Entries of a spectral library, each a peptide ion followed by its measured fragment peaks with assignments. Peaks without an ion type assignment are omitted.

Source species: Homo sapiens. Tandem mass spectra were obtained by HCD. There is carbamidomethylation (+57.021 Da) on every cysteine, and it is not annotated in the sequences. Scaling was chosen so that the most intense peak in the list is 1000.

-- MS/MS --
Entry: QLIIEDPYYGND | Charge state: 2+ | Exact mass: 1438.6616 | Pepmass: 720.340
Product m/z	I(rel)	annotation
136.076	1000	imm(Y)
172.072	245	internal GN
214.156	123	a2
221.093	118	internal YG
224.140	65	b2-H2O
227.176	48	internal LI
231.062	159	y2-NH3
233.129	94	internal PY-CO
242.151	193	b2
243.135	53	internal IE
248.088	244	y2
261.124	105	internal PY
287.100	43	y3-H2O
288.083	157	y3-NH3
305.110	181	y3
327.240	39	a3
335.136	113	internal YGN
337.224	70	b3-H2O
338.206	92	b3-NH3
355.235	318	b3
358.165	80	internal IED
376.150	83	internal DPY
424.187	68	internal PYY
450.162	38	y4-H2O
451.148	291	y4-NH3
451.292	98	b4-NH3
468.173	194	y4
468.314	74	b4
471.247	43	internal IIED
579.350	39	b5-H2O
597.362	63	b5
694.377	210	b6-H2O
711.266	56	y6-NH3
712.391	215	b6
728.289	126	y6
791.428	45	b7-H2O
809.442	88	b7
954.495	78	b8-H2O
972.505	178	b8
Match probability: 99%